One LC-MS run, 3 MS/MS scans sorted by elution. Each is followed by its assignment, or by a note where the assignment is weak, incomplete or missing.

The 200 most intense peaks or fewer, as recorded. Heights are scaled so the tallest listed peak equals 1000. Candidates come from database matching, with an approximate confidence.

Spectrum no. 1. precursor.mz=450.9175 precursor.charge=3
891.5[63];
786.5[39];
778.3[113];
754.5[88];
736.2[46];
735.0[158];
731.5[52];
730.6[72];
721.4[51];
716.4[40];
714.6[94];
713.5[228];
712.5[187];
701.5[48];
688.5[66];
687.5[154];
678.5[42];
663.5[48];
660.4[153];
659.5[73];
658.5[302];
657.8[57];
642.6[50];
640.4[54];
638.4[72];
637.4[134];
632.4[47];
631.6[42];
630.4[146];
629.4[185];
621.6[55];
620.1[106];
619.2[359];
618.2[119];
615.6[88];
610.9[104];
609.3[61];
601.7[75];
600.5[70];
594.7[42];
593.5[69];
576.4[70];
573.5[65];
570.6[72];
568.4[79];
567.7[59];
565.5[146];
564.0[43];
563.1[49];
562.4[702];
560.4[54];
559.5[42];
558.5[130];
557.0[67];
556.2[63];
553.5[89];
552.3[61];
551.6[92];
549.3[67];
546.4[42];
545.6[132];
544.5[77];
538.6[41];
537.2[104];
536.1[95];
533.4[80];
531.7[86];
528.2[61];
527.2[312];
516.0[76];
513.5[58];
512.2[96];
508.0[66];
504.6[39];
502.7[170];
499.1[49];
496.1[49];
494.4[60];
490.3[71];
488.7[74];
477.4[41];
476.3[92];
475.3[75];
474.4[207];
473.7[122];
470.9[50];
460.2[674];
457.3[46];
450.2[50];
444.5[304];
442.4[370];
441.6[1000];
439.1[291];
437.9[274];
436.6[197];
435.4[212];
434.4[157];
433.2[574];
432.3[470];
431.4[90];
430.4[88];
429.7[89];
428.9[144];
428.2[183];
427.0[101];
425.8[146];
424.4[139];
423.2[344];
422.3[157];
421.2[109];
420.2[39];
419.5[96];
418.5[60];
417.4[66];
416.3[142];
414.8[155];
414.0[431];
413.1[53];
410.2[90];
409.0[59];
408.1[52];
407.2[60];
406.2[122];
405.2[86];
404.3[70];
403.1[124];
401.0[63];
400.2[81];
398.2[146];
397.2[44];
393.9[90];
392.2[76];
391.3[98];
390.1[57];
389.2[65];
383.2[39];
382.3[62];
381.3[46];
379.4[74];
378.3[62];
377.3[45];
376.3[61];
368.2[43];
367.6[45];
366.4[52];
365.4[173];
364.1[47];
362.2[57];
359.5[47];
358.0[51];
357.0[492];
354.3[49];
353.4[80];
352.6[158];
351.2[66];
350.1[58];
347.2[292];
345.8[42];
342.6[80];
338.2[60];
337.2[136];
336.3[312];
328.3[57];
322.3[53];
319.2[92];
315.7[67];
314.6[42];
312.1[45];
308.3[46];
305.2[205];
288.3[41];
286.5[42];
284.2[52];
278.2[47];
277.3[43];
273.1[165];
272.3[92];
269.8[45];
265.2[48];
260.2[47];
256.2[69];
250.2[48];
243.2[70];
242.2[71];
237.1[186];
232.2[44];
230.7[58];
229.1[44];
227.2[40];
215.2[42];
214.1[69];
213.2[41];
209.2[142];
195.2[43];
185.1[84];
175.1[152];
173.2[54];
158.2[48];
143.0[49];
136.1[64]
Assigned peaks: -
Peptide: no confident match

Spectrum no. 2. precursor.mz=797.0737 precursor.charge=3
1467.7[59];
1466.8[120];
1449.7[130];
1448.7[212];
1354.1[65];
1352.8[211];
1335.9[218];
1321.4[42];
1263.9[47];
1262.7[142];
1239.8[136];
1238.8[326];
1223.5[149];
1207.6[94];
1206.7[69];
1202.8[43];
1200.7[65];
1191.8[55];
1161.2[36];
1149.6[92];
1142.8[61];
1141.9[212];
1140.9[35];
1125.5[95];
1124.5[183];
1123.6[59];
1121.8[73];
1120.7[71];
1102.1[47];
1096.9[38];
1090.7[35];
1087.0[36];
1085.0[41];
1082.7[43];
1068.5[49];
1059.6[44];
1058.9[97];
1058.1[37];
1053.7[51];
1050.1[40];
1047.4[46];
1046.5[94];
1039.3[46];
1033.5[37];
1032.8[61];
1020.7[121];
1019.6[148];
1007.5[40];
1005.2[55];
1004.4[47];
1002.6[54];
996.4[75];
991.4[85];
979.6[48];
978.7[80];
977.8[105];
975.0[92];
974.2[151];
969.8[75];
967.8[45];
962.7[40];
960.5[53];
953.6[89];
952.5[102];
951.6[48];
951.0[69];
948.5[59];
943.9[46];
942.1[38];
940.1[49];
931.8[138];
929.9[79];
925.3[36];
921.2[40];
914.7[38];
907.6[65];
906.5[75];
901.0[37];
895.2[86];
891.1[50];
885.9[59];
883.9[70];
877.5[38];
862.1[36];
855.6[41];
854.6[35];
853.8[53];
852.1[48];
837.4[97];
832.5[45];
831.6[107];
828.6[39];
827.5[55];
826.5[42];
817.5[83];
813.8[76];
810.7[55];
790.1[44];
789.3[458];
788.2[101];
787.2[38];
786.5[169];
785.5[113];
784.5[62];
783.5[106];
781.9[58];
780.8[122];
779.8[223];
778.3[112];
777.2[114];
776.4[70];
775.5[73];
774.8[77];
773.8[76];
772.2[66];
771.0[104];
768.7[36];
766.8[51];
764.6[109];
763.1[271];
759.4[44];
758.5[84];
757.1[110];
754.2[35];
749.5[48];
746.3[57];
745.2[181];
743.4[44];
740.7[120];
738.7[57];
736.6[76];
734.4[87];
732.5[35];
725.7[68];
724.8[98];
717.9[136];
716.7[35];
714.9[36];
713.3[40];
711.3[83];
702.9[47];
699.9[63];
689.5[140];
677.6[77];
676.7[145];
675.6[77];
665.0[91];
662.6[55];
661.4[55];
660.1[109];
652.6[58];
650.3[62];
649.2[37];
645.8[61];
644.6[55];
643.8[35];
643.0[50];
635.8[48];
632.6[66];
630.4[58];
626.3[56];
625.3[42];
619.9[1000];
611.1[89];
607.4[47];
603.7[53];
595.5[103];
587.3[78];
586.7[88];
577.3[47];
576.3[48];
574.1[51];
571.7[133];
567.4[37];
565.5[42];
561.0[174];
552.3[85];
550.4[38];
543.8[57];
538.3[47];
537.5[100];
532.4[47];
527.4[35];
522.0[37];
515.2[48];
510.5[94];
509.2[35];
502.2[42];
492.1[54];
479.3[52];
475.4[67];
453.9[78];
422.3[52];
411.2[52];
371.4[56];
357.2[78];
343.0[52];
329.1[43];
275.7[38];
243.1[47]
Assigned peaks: -
Peptide: none found

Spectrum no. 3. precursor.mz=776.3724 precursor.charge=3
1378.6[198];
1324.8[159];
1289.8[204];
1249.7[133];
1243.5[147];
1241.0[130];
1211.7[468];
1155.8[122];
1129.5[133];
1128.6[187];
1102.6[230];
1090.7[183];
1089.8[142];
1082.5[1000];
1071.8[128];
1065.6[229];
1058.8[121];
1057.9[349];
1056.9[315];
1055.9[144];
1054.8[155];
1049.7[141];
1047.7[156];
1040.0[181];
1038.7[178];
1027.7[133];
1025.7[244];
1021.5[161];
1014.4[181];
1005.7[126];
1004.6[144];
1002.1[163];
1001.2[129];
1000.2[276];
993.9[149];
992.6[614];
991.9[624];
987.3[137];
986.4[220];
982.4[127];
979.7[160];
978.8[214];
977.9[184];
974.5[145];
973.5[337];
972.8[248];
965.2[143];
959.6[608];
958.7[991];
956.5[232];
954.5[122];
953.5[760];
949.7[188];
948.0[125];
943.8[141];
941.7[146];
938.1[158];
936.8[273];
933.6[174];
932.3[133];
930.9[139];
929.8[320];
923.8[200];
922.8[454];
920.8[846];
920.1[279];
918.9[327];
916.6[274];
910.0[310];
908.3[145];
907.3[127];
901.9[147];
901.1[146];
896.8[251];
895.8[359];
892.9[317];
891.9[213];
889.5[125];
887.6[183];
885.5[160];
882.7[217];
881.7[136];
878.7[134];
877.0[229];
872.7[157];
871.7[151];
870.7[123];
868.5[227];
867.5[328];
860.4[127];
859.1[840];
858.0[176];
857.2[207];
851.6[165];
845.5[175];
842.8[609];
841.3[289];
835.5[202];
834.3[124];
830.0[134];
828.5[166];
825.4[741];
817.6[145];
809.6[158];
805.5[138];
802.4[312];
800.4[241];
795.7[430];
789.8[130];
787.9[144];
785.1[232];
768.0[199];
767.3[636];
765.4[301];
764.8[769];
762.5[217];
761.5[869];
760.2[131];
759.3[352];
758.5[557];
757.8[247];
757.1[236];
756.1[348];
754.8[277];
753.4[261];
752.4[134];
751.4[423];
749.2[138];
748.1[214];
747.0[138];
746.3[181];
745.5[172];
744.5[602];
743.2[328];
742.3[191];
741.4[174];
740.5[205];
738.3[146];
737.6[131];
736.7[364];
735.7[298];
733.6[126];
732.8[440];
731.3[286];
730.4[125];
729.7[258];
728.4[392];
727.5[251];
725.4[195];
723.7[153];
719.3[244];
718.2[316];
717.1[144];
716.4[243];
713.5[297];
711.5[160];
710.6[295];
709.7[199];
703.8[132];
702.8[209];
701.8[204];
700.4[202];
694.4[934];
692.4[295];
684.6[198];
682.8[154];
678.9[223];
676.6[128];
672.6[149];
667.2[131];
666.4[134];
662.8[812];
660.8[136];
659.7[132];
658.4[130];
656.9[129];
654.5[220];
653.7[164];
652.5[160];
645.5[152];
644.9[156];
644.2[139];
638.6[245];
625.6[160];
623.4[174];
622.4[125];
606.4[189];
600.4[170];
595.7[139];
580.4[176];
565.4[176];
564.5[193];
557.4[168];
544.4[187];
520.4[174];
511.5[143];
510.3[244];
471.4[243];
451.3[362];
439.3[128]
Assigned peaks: -
Peptide: no reliable match

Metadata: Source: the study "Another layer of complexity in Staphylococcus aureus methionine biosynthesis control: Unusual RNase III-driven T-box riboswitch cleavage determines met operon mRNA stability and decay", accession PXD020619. The sample was obtained from Staphylococcus aureus subsp. aureus str. Newman. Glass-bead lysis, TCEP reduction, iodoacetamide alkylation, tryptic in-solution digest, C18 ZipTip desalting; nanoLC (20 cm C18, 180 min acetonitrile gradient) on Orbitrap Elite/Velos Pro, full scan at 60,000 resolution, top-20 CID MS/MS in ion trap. Recorded for this sample: strain: Newman; material: cells; medium: chemically defined medium without methionine; treatment: methionine addition after methionine deprivation; dose: 10 mM methionine; time: 60 min after methionine addition; method: Orbitrap Elite, label-free. The proteins underwent trypsin digestion. How were the ions fragmented? By CID. Expect fragment mass errors of up to 0.5 m/z.